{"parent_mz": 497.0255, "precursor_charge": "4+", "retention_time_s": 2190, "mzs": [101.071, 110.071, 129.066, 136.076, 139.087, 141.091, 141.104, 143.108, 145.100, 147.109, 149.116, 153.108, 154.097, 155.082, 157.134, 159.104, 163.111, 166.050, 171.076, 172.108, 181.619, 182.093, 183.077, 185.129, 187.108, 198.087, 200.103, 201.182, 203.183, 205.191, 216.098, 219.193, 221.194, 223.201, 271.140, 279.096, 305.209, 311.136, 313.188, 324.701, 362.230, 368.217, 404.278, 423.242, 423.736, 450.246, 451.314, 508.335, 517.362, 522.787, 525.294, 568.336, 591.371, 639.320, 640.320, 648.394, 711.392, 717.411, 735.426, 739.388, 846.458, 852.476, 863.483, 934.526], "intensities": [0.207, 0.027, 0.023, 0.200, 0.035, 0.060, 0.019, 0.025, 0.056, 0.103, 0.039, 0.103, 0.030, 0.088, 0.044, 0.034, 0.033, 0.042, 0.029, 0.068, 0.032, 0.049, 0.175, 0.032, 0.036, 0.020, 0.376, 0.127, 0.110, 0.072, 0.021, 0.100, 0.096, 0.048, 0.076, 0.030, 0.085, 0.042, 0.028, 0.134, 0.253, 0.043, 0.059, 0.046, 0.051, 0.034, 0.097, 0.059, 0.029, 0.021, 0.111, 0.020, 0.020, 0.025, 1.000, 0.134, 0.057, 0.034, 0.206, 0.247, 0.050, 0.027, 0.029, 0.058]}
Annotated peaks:
Q immonium 101.07
Y immonium 136.08
internal IA-CO 157.13
internal AQ-CO 172.11
internal IA 185.13
internal GT[-18.0106]G 198.09
internal AQ 200.10
internal QS 216.10
internal AQA 271.14
internal YD 279.10
tag ion 305.21
y4++ 324.70
b1+ 362.23
y5++ 368.22
y6-H2O++ 423.24
y6-NH3++ 423.74
y1+ 451.31
y2+ 508.34
y8-H2O++ 522.79
b2+ 525.29
y3+ 591.37
b3+ 640.32
y4+ 648.39
a4+ 711.39
y5-H2O+ 717.41
y5+ 735.43
b4+ 739.39
y6-NH3+ 846.46
b5+ 852.48
y6+ 863.48
y7+ 934.53
Candidate sequences:
1) [+304.2054]-GYDVIAQAQSGT[-18.0106]GK[+304.2054] 0.90
Modified residues: an iTRAQ 8-plex tag on the N-terminus, dehydration on T12 and an iTRAQ 8-plex tag on K14; Formula: C73[13C]14H141N23[15N]2O27; Monoisotopic mass: 1984.0839 Da; Mass error: -5.5 ppm; Cleavages seen: 12 of 13; Observed mass: 1984.073 Da; Residues whose order the peaks leave open: A6-Q7

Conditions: The biological material was derived from Capra hircus. Experimental condition: strain: Anhui white goat; material: ovary; itraq mix: prepubertal and pubertal ovaries. Digestion enzyme: trypsin. Spectra from Q Exactive HF.